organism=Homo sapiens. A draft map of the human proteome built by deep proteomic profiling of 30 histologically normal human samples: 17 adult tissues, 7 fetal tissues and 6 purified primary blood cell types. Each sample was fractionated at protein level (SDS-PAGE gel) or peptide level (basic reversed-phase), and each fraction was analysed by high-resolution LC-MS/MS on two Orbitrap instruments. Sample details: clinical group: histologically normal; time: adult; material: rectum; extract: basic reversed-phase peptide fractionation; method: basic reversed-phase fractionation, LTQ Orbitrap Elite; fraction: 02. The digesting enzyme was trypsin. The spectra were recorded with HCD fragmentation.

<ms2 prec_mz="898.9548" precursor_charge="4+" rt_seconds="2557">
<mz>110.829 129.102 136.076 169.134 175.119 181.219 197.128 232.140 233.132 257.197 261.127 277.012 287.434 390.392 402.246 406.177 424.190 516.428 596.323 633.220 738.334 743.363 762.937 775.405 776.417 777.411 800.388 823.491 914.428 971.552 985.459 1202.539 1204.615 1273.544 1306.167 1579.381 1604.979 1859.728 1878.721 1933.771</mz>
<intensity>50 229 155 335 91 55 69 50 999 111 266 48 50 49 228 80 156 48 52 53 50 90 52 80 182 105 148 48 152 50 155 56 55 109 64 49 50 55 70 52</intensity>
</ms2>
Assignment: M[Oxidation]IYASSKDAIKKKFQGIKHEC[Carbamidomethyl]QANGPEDLNR [very likely]
Formula: C154H250N46O49S2
Theoretical neutral mass: 3591.7926 Da
Matched intensity: 58%
From protein: Destrin (DSTN, P60981)
Residues: 115-145
Species: Homo sapiens
Measured neutral mass: 3591.790 Da
Order taken from the database: M1-I2, A4-E20, C21-Q22, P26-D28, L29-N30
Peak identities:
mz,ion
136.076,imm(Y)
175.119,y1
197.128,b2-CH4SO
233.132,a2
257.197,int(KK)
261.127,b2
402.246,y3
406.177,b3-H2O
424.190,b3
743.363,y6
800.388,y7
914.428,y8
985.459,y9
1273.544,y11